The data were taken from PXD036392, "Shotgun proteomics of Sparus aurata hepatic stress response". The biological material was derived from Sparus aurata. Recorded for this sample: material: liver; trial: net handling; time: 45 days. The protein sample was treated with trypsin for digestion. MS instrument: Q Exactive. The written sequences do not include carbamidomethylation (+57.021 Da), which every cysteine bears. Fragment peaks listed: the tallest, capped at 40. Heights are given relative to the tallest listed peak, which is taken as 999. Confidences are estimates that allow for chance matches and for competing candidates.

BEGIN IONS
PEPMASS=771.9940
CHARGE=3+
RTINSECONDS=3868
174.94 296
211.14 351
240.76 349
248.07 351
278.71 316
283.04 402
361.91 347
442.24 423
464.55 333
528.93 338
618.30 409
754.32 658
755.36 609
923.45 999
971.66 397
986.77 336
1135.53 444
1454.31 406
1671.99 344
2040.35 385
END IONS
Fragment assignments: 618.30: y5; 755.36: y6; 923.45: y8; 1135.53: y10; 754.32: y13²⁺; 248.07: b2; 211.14: PL internal
Possible peptides:
1. SCDPLYAPCDPDPAHSPVCR	probable, 90%
Modified residues: only the fixed ones
Mass error: -0.5 ppm
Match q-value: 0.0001
Source protein: DCC-interacting protein 13-alpha (APPL1, A0A671X9V0)
Taxon: Sparus aurata
Neutral mass: 2312.960 Da